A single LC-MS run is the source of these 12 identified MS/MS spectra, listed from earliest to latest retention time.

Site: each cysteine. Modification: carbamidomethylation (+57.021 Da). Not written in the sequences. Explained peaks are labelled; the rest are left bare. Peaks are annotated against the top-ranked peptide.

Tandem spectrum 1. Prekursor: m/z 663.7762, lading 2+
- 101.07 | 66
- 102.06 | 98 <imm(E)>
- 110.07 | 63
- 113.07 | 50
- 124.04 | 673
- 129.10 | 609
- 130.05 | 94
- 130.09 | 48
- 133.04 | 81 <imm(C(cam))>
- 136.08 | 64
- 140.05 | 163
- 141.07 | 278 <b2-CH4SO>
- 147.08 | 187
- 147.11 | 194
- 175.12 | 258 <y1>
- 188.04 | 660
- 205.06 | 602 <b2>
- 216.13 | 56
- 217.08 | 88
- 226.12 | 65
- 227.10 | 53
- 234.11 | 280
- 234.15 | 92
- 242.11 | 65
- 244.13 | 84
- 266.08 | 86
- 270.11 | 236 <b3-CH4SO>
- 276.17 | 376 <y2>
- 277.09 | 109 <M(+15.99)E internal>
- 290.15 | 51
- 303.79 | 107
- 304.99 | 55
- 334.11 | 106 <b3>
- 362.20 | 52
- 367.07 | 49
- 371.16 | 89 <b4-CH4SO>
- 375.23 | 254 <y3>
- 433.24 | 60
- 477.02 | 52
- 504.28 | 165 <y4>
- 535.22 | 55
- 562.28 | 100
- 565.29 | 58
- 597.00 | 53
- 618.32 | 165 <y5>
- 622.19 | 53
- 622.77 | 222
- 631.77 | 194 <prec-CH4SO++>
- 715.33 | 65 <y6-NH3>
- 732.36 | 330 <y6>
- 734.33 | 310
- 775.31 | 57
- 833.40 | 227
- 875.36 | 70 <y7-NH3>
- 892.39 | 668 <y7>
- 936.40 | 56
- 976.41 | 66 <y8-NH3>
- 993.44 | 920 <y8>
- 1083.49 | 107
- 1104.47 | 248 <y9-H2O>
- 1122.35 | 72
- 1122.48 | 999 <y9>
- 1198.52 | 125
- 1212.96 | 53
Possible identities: {"GM(+15.99)ETCNNEVTR": "99%"}
Cleavages seen: 9 of 10; Protein: serine--tRNA ligase (LOC116300296, A0A6P8IA72); Protein positions: 114-124

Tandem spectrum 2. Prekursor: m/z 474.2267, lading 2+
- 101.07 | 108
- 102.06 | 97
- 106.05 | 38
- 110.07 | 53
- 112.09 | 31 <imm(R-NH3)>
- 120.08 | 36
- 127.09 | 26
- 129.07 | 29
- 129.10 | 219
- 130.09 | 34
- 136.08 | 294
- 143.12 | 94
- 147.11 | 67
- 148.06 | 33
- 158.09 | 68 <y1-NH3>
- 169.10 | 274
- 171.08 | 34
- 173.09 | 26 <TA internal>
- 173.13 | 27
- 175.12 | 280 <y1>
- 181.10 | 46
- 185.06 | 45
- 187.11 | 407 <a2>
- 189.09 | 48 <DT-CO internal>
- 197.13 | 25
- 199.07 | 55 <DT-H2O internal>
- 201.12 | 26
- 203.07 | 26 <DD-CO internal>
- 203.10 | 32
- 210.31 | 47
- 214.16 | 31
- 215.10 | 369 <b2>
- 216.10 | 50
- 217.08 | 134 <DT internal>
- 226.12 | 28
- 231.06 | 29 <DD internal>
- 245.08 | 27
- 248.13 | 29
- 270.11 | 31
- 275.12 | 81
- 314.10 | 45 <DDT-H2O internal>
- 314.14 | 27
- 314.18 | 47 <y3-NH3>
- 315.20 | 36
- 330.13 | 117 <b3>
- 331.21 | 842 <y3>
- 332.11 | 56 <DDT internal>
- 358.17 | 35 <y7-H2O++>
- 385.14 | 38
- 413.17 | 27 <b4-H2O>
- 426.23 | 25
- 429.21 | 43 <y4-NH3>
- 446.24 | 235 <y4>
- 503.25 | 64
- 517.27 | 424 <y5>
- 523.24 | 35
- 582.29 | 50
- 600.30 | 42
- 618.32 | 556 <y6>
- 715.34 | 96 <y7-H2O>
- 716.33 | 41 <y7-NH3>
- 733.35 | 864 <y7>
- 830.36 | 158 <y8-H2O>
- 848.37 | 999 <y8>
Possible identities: {"VDDTADGVR": "99%"}
Cleavages seen: 7 of 8; Protein: Uncharacterized protein LOC116289900 (LOC116289900, A0A6P8HAR1); Protein positions: 249-257

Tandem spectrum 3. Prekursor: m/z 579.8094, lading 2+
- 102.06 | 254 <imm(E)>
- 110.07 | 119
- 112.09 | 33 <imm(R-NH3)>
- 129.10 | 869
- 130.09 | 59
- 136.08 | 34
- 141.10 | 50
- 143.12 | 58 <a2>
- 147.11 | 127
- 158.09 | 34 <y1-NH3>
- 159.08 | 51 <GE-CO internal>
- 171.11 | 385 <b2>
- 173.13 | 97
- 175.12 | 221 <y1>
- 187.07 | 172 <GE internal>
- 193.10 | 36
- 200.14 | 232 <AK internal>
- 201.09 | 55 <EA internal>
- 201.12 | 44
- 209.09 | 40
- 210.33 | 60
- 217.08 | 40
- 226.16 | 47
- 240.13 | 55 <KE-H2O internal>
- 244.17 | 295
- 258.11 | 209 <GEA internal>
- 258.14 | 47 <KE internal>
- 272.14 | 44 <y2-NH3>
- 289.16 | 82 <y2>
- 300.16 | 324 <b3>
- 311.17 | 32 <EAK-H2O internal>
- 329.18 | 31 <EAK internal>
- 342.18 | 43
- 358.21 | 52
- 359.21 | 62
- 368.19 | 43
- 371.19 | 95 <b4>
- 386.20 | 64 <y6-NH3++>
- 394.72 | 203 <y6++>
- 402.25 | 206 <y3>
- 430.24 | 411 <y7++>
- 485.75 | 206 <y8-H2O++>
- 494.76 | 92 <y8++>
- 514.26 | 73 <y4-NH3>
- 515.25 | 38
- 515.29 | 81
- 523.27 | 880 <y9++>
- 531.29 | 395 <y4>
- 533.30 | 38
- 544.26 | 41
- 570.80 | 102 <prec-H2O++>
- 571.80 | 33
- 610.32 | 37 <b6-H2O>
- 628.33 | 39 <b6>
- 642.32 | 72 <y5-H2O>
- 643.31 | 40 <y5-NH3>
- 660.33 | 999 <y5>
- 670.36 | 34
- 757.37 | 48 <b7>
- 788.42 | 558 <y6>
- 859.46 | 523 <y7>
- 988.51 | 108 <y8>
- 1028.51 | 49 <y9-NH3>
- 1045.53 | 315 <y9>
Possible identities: {"IGEAKEELNR": "99%"}
Cleavages seen: 9 of 9; Protein: ADP-ribosylation factor (LOC116301791, A0A6P8IJ18); Protein positions: 100-109

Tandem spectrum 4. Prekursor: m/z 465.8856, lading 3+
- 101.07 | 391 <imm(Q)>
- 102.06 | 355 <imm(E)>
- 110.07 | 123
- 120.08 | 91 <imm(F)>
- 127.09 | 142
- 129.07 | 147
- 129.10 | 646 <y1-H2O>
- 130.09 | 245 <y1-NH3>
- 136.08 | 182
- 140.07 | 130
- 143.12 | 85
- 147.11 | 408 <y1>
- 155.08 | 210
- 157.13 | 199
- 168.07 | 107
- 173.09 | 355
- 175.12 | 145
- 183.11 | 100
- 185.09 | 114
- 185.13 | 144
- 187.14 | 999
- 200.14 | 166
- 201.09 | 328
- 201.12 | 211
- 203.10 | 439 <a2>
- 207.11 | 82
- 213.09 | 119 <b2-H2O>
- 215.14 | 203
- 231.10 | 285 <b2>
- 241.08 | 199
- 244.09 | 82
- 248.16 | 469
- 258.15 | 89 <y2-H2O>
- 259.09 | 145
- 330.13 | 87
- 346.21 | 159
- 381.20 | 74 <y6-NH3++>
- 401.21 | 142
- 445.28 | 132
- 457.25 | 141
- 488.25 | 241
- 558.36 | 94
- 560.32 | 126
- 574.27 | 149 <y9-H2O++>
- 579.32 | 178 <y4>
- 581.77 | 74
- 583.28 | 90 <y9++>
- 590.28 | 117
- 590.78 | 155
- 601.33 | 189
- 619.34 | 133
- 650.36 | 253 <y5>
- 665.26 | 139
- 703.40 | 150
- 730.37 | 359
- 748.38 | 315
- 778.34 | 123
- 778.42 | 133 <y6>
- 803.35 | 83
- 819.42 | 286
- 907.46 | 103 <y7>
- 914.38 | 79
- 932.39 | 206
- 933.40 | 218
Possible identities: {"TEEEEQAFREK": "99%"}
Cleavages seen: 6 of 10; Protein: Rootletin-like isoform X1 (LOC116290534, A0A6P8HCS5); Protein positions: 1776-1786

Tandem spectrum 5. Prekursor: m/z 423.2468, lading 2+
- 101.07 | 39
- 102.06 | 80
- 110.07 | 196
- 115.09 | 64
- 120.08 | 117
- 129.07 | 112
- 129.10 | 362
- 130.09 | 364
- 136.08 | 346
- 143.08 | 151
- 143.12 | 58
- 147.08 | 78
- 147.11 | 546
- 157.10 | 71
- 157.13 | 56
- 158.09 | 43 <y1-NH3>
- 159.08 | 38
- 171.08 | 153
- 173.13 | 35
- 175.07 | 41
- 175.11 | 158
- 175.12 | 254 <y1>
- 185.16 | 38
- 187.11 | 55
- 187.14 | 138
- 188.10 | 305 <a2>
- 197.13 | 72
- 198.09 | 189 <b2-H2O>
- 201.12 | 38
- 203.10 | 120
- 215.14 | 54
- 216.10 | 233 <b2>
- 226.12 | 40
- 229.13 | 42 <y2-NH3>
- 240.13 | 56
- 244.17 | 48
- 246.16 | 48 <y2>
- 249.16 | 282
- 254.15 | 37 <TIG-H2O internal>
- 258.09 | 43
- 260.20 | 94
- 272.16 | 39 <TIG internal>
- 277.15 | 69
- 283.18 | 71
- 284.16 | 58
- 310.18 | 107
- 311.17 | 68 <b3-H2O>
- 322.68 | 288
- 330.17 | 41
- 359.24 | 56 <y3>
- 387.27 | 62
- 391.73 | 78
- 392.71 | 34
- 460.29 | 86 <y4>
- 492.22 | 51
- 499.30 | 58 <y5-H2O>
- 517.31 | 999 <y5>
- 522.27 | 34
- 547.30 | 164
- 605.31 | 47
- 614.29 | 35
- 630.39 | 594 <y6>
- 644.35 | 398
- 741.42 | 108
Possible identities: {"NTIGTLAR": "99%"}
Cleavages seen: 6 of 7; Protein: Uncharacterized protein LOC116306318 (LOC116306318, A0A6P8IYG6); Protein positions: 51-58

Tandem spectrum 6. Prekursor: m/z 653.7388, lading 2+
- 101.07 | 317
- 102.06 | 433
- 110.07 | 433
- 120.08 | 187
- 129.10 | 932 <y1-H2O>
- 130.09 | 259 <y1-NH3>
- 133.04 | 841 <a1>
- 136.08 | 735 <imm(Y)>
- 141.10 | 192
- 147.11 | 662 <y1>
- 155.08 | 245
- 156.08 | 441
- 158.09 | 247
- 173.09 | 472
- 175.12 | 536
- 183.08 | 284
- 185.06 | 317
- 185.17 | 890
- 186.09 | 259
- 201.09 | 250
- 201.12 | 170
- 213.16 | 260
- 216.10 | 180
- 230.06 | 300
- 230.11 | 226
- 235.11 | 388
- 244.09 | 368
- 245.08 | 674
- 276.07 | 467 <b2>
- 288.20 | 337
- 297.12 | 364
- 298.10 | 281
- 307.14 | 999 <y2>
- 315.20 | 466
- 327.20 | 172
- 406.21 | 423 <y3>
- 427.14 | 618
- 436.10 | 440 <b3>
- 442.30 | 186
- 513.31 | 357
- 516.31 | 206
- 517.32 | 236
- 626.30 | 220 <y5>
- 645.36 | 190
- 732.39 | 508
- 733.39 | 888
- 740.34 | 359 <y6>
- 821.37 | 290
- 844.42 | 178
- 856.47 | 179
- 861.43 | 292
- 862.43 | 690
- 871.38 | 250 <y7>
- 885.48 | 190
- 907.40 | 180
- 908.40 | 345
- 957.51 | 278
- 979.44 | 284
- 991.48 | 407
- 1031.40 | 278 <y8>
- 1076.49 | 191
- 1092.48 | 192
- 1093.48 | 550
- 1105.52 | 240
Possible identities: {"CDCMNGYVCK": "99%"}
Cleavages seen: 7 of 9; Protein: Uncharacterized protein LOC116295612 (LOC116295612, A0A6P8I3E8); Protein positions: 161-170

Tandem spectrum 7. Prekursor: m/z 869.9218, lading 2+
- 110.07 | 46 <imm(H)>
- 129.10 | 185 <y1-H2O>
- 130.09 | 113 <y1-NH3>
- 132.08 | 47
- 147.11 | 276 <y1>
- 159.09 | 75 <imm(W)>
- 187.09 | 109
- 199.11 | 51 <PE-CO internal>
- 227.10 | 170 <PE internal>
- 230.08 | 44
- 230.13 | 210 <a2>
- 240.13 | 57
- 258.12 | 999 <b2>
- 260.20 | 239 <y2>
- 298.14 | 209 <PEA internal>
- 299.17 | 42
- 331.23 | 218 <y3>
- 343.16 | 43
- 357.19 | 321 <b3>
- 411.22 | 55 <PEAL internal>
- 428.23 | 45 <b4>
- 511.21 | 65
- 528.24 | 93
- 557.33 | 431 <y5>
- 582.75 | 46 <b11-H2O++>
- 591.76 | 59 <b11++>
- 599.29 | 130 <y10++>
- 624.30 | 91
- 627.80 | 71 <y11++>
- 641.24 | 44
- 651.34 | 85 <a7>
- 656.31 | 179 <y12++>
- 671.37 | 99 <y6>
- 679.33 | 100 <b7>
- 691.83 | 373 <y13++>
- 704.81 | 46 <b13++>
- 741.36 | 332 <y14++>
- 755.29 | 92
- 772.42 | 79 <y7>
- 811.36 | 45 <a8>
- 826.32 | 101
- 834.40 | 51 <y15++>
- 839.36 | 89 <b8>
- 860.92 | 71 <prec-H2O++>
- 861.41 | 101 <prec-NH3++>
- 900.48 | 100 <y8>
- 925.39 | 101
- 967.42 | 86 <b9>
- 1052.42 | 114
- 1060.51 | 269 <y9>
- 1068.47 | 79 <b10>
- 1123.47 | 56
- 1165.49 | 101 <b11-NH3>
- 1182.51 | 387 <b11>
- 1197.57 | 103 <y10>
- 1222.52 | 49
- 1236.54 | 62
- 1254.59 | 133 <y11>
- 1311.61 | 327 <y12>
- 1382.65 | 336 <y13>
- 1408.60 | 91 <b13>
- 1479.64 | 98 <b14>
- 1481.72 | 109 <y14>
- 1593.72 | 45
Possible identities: {"AWVAGGHCQTNPEALK": "99%"}
Cleavages seen: 14 of 15; Protein: Metalloendopeptidase (LOC116301183, A0A6P8IH27); Protein positions: 343-358

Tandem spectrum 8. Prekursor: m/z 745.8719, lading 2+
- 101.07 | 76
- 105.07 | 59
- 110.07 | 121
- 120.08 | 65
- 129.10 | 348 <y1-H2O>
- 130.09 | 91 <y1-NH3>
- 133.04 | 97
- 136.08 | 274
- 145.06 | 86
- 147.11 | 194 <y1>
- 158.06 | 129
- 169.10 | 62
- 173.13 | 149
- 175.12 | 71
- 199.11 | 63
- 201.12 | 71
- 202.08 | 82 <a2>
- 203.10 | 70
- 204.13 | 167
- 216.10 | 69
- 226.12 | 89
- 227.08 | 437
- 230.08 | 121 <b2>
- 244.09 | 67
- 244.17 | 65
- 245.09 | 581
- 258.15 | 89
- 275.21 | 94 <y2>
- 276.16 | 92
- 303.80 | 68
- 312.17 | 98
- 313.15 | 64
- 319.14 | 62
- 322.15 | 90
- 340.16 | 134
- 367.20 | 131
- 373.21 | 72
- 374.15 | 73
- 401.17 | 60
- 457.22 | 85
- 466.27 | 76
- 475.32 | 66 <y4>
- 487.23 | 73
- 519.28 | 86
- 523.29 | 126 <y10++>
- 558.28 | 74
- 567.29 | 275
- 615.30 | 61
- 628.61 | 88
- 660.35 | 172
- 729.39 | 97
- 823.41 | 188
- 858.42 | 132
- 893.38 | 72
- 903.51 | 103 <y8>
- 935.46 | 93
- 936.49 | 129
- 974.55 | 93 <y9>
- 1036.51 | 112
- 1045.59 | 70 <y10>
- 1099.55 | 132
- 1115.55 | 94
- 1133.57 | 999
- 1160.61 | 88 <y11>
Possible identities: {"DNTDAADALETVKK": "90%"}
Cleavages seen: 8 of 13; Protein: Major antigen-like (LOC116302482, A0A6P8ILJ0); Protein positions: 1727-1740

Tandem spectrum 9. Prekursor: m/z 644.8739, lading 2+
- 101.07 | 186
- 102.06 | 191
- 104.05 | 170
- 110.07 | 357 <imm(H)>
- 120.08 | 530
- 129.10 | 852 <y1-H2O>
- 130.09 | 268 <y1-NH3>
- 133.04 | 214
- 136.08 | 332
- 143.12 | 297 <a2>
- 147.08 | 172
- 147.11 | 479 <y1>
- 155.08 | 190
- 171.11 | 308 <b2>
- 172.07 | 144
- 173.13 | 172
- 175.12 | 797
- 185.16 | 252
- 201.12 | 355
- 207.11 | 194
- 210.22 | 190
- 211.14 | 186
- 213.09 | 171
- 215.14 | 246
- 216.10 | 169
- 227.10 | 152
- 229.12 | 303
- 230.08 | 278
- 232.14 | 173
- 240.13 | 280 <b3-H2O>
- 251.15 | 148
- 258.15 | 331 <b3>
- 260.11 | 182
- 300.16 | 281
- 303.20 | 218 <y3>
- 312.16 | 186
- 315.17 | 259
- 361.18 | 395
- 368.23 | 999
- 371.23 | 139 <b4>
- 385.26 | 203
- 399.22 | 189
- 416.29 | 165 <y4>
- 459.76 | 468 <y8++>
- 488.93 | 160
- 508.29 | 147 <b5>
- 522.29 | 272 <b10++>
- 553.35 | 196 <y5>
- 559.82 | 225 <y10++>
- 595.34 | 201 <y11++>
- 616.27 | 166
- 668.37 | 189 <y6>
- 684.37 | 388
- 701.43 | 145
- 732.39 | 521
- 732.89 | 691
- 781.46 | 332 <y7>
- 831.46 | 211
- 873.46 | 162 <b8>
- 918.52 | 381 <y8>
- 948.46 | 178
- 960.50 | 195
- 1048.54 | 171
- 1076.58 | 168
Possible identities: {"VASLHLDHLGVK": "99%"}
Cleavages seen: 11 of 11; Protein: Adenosylhomocysteinase (LOC116299112, A0A6P8I4X0); Protein positions: 396-407

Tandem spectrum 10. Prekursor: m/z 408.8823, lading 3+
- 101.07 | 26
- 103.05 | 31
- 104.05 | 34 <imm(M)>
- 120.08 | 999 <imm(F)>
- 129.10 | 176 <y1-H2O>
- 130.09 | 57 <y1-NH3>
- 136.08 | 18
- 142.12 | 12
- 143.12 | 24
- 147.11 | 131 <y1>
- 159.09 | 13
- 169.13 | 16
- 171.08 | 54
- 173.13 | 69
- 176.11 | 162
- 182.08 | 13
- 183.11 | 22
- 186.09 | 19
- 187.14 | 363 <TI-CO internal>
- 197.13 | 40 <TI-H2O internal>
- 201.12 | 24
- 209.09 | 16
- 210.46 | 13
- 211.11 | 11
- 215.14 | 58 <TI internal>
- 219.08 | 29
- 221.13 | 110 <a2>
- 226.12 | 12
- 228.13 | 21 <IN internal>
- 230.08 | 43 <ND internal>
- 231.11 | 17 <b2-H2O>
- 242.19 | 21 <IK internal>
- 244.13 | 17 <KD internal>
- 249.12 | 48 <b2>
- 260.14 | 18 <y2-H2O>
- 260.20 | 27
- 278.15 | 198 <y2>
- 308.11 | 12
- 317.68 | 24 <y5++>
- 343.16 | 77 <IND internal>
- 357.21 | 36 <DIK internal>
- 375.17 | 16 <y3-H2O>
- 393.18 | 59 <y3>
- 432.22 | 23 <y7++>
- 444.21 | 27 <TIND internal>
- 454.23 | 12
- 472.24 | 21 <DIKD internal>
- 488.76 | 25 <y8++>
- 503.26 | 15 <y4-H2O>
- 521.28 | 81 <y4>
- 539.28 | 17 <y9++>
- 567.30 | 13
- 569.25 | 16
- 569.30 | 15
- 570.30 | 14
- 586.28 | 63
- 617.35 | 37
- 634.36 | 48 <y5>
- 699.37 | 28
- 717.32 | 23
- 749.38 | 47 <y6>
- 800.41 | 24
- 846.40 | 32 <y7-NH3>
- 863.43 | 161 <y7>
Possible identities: {"FTINDIKDMK": "99%"}
Cleavages seen: 9 of 9; Protein: beta-N-acetylhexosaminidase (LOC116300351, A0A6P8IF06); Protein positions: 195-204

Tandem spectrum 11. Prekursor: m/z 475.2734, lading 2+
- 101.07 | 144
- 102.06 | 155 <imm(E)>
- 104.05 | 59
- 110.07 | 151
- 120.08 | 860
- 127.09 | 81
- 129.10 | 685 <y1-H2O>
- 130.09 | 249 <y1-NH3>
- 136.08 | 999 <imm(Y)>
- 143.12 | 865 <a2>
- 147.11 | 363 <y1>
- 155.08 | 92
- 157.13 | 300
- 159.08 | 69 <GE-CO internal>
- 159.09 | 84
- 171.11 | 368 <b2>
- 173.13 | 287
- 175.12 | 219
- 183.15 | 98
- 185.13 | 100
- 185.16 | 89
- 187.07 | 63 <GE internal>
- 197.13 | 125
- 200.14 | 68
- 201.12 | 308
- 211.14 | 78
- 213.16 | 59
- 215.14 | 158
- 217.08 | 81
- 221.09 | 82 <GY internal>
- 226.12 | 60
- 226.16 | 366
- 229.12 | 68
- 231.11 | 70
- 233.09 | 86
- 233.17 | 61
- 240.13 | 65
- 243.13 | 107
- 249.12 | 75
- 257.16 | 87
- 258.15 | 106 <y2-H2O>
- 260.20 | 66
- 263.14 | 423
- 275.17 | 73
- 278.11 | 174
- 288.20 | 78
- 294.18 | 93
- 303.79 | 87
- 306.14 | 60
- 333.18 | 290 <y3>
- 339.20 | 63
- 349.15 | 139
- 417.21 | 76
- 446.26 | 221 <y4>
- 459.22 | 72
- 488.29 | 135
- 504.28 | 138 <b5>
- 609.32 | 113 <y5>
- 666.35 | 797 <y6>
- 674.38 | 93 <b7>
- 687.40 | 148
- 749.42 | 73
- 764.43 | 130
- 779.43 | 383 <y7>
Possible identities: {"GLIGYLGEK": "99%"}
Cleavages seen: 7 of 8; Protein: Zinc finger protein 622-like (LOC116305081, A0A6P8IUQ1); Protein positions: 186-194

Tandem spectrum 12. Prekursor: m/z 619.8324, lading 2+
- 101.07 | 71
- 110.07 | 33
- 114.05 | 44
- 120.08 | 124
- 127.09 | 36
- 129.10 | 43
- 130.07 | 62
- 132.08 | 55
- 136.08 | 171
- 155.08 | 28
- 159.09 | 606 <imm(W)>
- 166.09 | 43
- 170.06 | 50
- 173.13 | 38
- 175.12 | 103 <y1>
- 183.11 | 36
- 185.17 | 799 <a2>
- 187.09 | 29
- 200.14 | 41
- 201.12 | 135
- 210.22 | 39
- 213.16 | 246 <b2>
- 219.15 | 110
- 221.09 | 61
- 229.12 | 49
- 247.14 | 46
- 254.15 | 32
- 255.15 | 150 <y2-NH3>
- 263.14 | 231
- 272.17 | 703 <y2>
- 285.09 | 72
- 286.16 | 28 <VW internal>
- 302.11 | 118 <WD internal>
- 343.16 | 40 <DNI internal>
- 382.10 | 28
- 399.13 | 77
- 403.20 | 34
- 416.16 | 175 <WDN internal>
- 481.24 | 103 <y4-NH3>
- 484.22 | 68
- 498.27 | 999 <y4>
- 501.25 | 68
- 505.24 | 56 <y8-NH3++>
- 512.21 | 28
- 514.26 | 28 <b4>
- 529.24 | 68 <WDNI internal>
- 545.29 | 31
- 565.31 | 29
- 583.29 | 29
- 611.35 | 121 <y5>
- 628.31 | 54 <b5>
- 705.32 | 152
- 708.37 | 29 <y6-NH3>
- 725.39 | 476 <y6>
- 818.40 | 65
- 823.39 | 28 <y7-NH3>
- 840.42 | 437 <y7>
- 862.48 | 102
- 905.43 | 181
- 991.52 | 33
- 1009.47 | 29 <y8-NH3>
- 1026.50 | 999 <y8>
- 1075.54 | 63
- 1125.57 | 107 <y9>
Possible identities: {"IVWDNIPEPR": "99%"}
Cleavages seen: 8 of 9; Protein: Metalloendopeptidase (LOC116293897, A0A6P8HLH9); Protein positions: 174-183

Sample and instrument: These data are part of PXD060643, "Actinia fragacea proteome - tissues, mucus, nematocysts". Species: Actinia fragacea. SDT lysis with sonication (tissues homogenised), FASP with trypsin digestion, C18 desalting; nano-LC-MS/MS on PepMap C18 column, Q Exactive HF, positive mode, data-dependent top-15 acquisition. Experimental condition: extract: SDT buffer protein extract, trypsin digest. Proteins were cut into peptides with trypsin. For these measurements the instrument was Q Exactive HF and fragmentation was done by HCD.